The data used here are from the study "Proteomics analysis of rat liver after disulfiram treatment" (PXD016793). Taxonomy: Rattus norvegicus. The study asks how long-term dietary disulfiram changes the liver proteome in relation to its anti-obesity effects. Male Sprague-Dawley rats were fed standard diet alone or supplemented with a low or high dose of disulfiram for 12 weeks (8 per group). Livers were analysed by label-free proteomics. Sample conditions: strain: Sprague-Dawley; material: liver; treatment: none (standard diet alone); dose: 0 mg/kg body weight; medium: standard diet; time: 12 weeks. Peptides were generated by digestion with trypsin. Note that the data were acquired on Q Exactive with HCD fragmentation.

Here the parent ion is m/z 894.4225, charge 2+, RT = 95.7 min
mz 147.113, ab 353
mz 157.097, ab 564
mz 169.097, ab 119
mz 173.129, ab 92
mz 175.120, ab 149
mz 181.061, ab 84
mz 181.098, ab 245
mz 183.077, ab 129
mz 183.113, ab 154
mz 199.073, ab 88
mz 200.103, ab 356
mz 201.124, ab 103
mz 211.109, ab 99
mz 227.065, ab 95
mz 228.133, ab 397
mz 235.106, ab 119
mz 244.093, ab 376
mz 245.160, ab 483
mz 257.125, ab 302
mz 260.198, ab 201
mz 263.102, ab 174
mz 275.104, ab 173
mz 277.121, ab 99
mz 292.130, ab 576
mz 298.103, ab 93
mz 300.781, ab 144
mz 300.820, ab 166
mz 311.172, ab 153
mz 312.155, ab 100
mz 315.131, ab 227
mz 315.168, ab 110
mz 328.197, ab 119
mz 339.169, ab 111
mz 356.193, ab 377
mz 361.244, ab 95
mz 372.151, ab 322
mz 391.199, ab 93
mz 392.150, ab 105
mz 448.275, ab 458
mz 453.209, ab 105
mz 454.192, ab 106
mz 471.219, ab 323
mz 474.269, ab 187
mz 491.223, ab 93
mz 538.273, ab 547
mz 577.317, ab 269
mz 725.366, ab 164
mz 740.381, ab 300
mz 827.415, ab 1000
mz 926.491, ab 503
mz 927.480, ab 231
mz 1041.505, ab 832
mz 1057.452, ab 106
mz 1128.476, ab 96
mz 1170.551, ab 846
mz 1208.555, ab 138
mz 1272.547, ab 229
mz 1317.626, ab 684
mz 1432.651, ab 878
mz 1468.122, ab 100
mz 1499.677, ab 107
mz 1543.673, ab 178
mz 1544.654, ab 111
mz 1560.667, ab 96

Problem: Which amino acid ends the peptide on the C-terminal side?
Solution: It is lysine (K).

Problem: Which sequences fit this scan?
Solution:
1. VGAQDFEDVSYESTLK (confident)

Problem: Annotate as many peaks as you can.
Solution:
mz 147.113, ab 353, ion y1
mz 157.097, ab 564, ion b2
mz 169.097, ab 119, ion none
mz 173.129, ab 92, ion none
mz 175.120, ab 149, ion none
mz 181.061, ab 84, ion none
mz 181.098, ab 245, ion none
mz 183.077, ab 129, ion none
mz 183.113, ab 154, ion none
mz 199.073, ab 88, ion none
mz 200.103, ab 356, ion internal AQ
mz 201.124, ab 103, ion none
mz 211.109, ab 99, ion none
mz 227.065, ab 95, ion none
mz 228.133, ab 397, ion b3
mz 235.106, ab 119, ion internal DF-CO
mz 244.093, ab 376, ion internal QD
mz 245.160, ab 483, ion none
mz 257.125, ab 302, ion internal GAQ
mz 260.198, ab 201, ion y2
mz 263.102, ab 174, ion internal DF
mz 275.104, ab 173, ion none
mz 277.121, ab 99, ion none
mz 292.130, ab 576, ion none
mz 298.103, ab 93, ion none
mz 300.781, ab 144, ion none
mz 300.820, ab 166, ion none
mz 311.172, ab 153, ion none
mz 312.155, ab 100, ion none
mz 315.131, ab 227, ion internal AQD
mz 315.168, ab 110, ion none
mz 328.197, ab 119, ion a4
mz 339.169, ab 111, ion b4-NH3
mz 356.193, ab 377, ion b4
mz 361.244, ab 95, ion y3
mz 372.151, ab 322, ion internal GAQD
mz 391.199, ab 93, ion none
mz 392.150, ab 105, ion none
mz 448.275, ab 458, ion y4
mz 453.209, ab 105, ion b5-H2O
mz 454.192, ab 106, ion b5-NH3
mz 471.219, ab 323, ion b5
mz 474.269, ab 187, ion none
mz 491.223, ab 93, ion none
mz 538.273, ab 547, ion none
mz 577.317, ab 269, ion y5
mz 725.366, ab 164, ion none
mz 740.381, ab 300, ion y6
mz 827.415, ab 1000, ion y7
mz 926.491, ab 503, ion y8
mz 927.480, ab 231, ion none
mz 1041.505, ab 832, ion y9
mz 1057.452, ab 106, ion none
mz 1128.476, ab 96, ion none
mz 1170.551, ab 846, ion y10
mz 1208.555, ab 138, ion none
mz 1272.547, ab 229, ion none
mz 1317.626, ab 684, ion y11
mz 1432.651, ab 878, ion y12
mz 1468.122, ab 100, ion none
mz 1499.677, ab 107, ion none
mz 1543.673, ab 178, ion y13-NH3
mz 1544.654, ab 111, ion none
mz 1560.667, ab 96, ion none

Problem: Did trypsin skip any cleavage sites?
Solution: No, none.

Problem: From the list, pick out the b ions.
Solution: b2, b3, b4 and b5.

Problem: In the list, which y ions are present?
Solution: y1, y2, y3, y4, y5, y6, y7, y8, y9, y10, y11 and y12.

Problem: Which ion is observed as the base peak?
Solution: What appears at m/z 827.415 is y7, namely the last 7 residues (SYESTLK), charge 1+.